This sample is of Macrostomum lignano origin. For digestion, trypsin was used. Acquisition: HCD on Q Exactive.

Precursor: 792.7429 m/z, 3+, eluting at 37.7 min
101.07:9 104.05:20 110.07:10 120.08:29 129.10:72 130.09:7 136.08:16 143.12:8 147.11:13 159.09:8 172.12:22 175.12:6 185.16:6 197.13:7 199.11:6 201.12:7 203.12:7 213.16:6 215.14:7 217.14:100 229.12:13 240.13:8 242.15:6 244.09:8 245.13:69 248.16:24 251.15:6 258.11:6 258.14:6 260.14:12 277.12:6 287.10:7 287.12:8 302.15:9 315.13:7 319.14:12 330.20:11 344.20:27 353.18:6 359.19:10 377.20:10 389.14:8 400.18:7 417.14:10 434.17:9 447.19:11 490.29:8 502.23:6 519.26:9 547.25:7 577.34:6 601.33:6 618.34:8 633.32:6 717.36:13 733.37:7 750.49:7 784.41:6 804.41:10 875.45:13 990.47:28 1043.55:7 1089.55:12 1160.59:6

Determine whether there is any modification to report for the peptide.
Modifications to report: none.

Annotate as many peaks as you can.
Q immonium: 101.07
M immonium: 104.05
y1-H2O: 129.10
y1-NH3: 130.09
y1: 147.11
LV-CO internal: 185.16
LV internal: 213.16
a2: 217.14
EK-H2O internal: 240.13
QL internal: 242.15
EN internal: 244.09
b2: 245.13
y2: 248.16
DAA internal: 258.11
EK internal: 258.14
MK internal: 260.14
ENA internal: 315.13
b3: 344.20
y3-H2O: 359.19
y3: 377.20
NAVD internal: 400.18
y4: 490.29
y5-NH3: 601.33
y5: 618.34
y6: 733.37
y7: 804.41
y8: 875.45
y9: 990.47
y10: 1089.55
y11: 1160.59

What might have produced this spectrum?
MLVMKLEKENAVDAADQLETK (very high, 99%)

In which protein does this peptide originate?
Tropomyosin (A0A1I8HY95), residues 8 to 28 (not unique: other genes encoding it, 2).

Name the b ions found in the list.
b2 and b3.